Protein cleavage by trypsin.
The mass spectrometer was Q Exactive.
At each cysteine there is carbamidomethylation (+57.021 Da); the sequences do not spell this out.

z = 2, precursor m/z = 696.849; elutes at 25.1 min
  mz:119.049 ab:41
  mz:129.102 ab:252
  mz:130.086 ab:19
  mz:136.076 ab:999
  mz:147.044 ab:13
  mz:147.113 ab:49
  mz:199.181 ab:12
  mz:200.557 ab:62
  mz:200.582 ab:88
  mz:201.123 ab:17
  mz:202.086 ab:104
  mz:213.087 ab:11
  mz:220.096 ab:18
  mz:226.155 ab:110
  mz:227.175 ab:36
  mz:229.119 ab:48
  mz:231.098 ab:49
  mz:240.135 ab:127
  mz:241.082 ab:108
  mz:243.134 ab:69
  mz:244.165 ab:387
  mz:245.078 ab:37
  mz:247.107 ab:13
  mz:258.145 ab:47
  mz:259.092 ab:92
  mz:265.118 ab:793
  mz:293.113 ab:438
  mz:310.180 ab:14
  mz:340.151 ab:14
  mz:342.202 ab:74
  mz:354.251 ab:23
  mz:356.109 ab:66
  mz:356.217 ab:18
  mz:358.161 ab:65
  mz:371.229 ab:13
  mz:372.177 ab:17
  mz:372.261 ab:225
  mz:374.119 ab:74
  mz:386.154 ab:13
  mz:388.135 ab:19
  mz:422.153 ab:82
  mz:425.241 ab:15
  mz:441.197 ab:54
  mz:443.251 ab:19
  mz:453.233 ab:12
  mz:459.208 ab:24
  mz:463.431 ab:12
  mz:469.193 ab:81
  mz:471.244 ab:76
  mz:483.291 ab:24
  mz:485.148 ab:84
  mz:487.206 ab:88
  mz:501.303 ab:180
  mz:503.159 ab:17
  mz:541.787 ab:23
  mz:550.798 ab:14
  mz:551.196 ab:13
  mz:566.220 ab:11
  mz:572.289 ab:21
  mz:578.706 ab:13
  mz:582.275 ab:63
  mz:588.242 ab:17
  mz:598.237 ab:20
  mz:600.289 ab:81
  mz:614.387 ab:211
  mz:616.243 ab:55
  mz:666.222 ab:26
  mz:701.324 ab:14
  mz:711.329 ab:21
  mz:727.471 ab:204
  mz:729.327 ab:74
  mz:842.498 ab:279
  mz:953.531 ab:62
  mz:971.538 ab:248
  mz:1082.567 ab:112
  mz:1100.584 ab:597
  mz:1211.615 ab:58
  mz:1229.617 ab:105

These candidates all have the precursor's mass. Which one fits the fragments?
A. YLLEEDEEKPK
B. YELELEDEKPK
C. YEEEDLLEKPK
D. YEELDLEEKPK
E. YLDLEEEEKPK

C
Number of matched b and y ions: 5 for A, 8 for B, 15 for C, 10 for D and 5 for E.

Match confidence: 99%
Explained peaks:
| m/z | ion |
|---|---|
| 129.102 | y1-18 |
| 130.086 | y1-17 |
| 136.076 | imm(Y) |
| 147.113 | y1 |
| 199.181 | LL-28 internal |
| 201.123 | DL-28 internal |
| 226.155 | y2-18 |
| 227.175 | LL internal |
| 229.119 | DL internal |
| 231.098 | EE-28 internal |
| 240.135 | EK-18 internal |
| 241.082 | EE-18 internal |
| 243.134 | LE internal |
| 244.165 | y2 |
| 245.078 | ED internal |
| 258.145 | EK internal |
| 259.092 | EE internal |
| 265.118 | a2 |
| 293.113 | b2 |
| 340.151 | EDL-18 internal |
| 342.202 | DLL internal |
| 354.251 | y3-18 |
| 356.109 | EED-18 internal |
| 356.217 | LLE internal |
| 358.161 | EDL internal |
| 371.229 | LEK internal |
| 372.261 | y3 |
| 374.119 | EED internal |
| 388.135 | EEE internal |
| 422.153 | b3 |
| 471.244 | EDLL internal |
| 483.291 | y4-18 |
| 487.206 | EEDL internal |
| 501.303 | y4 |
| 503.159 | EEED internal |
| 541.787 | y9-18(2+) |
| 550.798 | y9(2+) |
| 551.196 | b4 |
| 614.387 | y5 |
| 666.222 | b5 |
| 727.471 | y6 |
| 842.498 | y7 |
| 953.531 | y8-18 |
| 971.538 | y8 |
| 1082.567 | y9-18 |
| 1100.584 | y9 |
| 1211.615 | y10-18 |
| 1229.617 | y10 |